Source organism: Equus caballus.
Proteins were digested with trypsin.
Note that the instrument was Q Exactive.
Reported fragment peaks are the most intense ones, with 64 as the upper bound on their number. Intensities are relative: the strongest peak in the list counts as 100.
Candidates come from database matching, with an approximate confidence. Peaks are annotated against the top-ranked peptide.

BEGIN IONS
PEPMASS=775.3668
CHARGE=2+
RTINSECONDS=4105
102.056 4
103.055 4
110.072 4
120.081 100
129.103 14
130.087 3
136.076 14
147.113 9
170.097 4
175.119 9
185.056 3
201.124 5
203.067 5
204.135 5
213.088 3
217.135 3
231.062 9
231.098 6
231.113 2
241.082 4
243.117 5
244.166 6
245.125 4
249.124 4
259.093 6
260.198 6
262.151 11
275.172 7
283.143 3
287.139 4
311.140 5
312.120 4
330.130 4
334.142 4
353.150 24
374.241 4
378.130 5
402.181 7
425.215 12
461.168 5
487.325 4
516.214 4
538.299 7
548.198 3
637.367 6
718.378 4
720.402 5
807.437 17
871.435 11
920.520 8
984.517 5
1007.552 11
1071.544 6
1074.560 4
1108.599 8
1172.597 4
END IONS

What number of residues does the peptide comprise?
13 residues.

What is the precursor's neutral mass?
1548.719 Da = 2 × (m/z − 1.00728).

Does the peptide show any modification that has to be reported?
Yes, as follows: oxidation on M8.

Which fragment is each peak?
175.119 is y1 | 262.151 is y2 | 425.215 is y3 | 538.299 is y4 | 637.367 is y5 | 871.435 is y7 | 984.517 is y8 | 1071.544 is y9 | 1172.597 is y10 | 231.062 is b2 | 378.130 is b3 | 245.125 is y2-17 | 720.402 is y6-64 | 807.437 is y7-64 | 920.520 is y8-64 | 1007.552 is y9-64 | 1108.599 is y10-64 | 461.168 is b4-18 | 548.198 is b5-18 | 203.067 is a2 | 201.124 is int(SL) | 231.113 is int(FT-18) | 249.124 is int(FT) | 334.142 is int(SM[+15.9949]V) | 120.081 is imm. F | 136.076 is imm. Y

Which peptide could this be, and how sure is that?
DDFTSLSM[+15.9949]VLYSR
Confidence: near certain

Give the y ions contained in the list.
y1, y2, y3, y4, y5, y7, y8, y9 and y10.

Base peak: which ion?
m/z 120.081, ion imm. F, the immonium ion of phenylalanine.

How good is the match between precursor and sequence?
The deviation from the calculated m/z of 775.3638 is +3.9 ppm.

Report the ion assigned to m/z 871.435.
You are looking at y7 at m/z 871.435, which corresponds to the last 7 residues (SMVLYSR), charge 1+.